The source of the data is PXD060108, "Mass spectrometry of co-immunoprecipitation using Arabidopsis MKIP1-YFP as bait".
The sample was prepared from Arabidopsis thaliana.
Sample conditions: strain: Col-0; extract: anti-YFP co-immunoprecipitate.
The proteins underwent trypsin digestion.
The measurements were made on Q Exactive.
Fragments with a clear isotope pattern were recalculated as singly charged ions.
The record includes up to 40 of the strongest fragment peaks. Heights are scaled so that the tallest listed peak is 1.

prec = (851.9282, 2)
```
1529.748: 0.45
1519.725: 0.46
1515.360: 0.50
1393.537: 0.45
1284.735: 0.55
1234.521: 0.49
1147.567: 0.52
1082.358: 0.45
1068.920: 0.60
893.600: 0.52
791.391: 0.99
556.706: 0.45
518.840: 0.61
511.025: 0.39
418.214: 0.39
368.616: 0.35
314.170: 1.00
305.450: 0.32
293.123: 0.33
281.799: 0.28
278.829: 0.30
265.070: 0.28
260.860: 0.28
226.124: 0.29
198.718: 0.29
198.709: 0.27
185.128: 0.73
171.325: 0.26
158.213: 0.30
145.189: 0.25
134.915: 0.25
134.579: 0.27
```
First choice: IAELEDQLSDLTAER [0.90]
Mass error: -0.2 ppm
Share of listed intensity explained: 23%
Bonds covered: 4 of 14
Observed mass: 1701.842 Da
Order not shown by the fragments: I1-A2, L4-E5, D6-L8, S9-R15
Annotation:
314.170,b(3)
791.391,y(7)
185.128,b(2)
1147.567,y(10)